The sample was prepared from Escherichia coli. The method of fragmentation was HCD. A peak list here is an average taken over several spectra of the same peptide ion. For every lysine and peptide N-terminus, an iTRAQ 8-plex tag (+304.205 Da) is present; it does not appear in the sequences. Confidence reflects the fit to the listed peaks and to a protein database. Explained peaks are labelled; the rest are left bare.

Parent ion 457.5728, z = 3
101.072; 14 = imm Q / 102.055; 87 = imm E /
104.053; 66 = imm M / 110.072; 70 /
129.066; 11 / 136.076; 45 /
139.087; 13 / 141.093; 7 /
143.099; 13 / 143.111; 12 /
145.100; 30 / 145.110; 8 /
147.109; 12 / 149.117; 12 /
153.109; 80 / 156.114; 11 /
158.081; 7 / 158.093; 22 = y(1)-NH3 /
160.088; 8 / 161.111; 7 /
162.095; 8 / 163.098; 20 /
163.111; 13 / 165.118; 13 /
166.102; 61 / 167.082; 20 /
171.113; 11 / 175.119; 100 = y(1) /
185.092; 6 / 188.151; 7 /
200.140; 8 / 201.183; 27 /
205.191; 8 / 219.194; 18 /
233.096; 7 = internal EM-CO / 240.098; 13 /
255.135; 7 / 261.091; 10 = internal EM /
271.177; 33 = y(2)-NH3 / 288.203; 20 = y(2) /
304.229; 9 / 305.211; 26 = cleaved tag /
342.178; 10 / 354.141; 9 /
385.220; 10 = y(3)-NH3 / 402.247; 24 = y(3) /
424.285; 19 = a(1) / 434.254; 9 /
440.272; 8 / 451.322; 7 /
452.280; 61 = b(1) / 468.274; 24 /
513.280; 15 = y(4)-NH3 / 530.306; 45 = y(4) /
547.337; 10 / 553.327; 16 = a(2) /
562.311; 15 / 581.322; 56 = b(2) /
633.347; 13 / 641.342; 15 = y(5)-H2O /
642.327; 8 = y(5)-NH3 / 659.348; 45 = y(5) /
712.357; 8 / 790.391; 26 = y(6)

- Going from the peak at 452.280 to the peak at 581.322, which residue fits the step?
  The difference is 129.042, which corresponds to glutamate (E), residue mass 129.043.

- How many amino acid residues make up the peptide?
  It contains 8 residues.

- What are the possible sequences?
  - FEMEQNLR, 99%

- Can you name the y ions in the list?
  y1, y2, y3, y4, y5 and y6.

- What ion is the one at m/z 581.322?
  The annotation at m/z 581.322 is b(2), which stands for the first 2 residues (FE), charge 1+.